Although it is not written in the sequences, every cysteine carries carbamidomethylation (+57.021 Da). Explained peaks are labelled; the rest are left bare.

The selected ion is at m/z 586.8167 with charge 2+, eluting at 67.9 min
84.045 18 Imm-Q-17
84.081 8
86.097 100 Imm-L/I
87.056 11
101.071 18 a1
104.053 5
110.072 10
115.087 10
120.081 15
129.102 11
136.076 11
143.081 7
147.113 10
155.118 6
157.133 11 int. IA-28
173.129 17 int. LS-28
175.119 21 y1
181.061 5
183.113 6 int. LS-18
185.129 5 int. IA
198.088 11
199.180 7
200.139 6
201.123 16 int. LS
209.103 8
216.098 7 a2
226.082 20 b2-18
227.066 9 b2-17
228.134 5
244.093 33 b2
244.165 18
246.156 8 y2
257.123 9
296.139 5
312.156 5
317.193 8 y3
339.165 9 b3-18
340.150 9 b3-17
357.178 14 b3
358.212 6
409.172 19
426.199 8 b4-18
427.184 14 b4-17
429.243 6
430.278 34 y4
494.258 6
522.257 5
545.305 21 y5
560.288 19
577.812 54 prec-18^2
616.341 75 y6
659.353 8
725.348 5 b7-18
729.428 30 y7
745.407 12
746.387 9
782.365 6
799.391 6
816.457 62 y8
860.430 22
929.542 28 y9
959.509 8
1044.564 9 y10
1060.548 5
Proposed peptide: QDLSIADLAAR (high)
Modified residues: none
Calculated monoisotopic mass: 1171.6197 Da
Error: -0.7 ppm
Share of listed intensity explained: 68%
Bonds covered: 10 of 10
Another precursor seems to contribute: AANLSDQVVNSVMANPK (3+), giving b2 143.081, y1 147.113, y2 244.165, b3 257.123, y4 429.243, y5 560.288, y6 659.353, y7 746.387, b8 799.391, y8 860.430

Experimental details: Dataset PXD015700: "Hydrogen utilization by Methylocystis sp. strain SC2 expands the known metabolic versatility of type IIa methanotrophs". Sample species: Methylocystis hydrogenophila. Sample conditions: strain: SC2; material: cells. Peptides were produced with trypsin as the protease. The experiment used Q Exactive as its mass spectrometer.